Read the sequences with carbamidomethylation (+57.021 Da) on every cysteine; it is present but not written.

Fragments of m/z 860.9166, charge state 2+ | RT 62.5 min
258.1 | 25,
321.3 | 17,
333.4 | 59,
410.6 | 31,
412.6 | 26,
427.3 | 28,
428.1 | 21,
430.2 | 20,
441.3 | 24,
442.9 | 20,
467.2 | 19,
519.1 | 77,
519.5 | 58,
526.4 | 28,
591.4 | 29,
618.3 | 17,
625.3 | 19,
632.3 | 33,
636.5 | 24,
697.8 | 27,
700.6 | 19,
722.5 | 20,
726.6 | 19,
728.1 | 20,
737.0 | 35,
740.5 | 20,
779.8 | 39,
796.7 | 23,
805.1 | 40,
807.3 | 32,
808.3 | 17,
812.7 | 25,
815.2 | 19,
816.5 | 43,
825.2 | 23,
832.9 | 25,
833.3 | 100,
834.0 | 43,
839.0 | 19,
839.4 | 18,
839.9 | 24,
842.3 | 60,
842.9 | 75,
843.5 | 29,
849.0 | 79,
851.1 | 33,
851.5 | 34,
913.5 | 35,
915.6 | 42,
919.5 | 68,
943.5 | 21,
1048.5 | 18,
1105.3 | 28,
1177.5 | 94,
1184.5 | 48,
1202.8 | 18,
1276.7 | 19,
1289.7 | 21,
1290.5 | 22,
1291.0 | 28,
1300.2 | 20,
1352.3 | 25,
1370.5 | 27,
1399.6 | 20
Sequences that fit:
1. GASASAVEEGETISVASR [firm]
Protein's organism: Prymnesium parvum; Measured neutral mass: 1719.819 Da; Residues whose order the peaks leave open: G1-A6, G10-T12, A16-R18
Assignments: {"y3": 333.4, "b6-H2O": 427.3, "y5": 519.1, "b7-H2O": 526.4, "y6": 632.3, "parent-H2O++": 851.5, "y9": 919.5, "y10": 1048.5, "y11": 1177.5, "b13-H2O": 1184.5, "y12": 1276.7, "b14": 1289.7, "b15-H2O": 1370.5}

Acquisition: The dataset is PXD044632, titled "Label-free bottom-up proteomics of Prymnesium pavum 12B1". Biological source: Prymnesium parvum. Recorded for this sample: strain: 12B1; material: lyophilized cell pellet; extract: tryptic peptides (urea/SDS lysate). The proteins underwent trypsin digestion. Mass spectrometer: Orbitrap Fusion. Fragmentation method: CID. The fragment scans are low resolution (about ±0.5 m/z).